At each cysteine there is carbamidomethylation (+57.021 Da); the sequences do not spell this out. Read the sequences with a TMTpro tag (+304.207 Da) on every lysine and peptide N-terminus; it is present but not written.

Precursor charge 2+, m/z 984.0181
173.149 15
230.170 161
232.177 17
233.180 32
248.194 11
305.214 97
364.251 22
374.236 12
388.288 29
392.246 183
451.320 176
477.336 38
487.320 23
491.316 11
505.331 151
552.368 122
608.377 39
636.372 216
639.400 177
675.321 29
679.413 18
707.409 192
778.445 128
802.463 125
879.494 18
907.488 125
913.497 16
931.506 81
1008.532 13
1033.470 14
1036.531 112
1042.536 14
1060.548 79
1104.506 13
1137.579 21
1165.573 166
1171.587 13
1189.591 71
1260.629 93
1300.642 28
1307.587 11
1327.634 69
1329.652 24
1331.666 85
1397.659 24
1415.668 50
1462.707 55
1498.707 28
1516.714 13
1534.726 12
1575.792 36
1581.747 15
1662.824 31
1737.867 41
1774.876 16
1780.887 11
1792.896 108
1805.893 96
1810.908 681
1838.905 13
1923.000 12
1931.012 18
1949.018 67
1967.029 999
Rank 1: SLMAAEEEYSTK
ID confidence: secure, 99%
Monoisotopic mass: 1966.0214 Da; Error: +0.1 ppm; Protein match: Tropomyosin beta chain isoform X1 (TPM2, A0A9F2RDC0); Position in protein: 206-217; Taxon: Python bivittatus; Order not fixed by the main ion series: none
Peak labels:
y(1) 451.320
y(2) 552.368
y(3) 639.400
y(4) 802.463
y(5) 931.506
y(6) 1060.548
y(7) 1189.591
y(8) 1260.629
y(9) 1331.666
y(10) 1462.707
y(11) 1575.792
b(1) 392.246
b(2) 505.331
b(3) 636.372
b(4) 707.409
b(5) 778.445
b(6) 907.488
b(7) 1036.531
b(8) 1165.573
b(10) 1415.668
b(11) 1516.714
y(5)-H2O 913.497
y(6)-H2O 1042.536
y(7)-H2O 1171.587
b(2)-H2O 487.320
b(10)-H2O 1397.659
b(11)-H2O 1498.707
a(1) 364.251
a(2) 477.336
a(3) 608.377
a(4) 679.413
a(6) 879.494
a(7) 1008.532
a(8) 1137.579
prec 1967.029
intact tag 305.214

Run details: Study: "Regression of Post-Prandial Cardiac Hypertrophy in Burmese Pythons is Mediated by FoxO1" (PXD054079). In terms of species, the sample is from Python bivittatus. Experimental condition: material: heart ventricle tissue; mixed: pooled feeding timepoints (TMT multiplex). Cleaved with trypsin. Mass spectrometer: Q Exactive HF-X. The software merged each recognised isotope cluster into one peak at charge 1.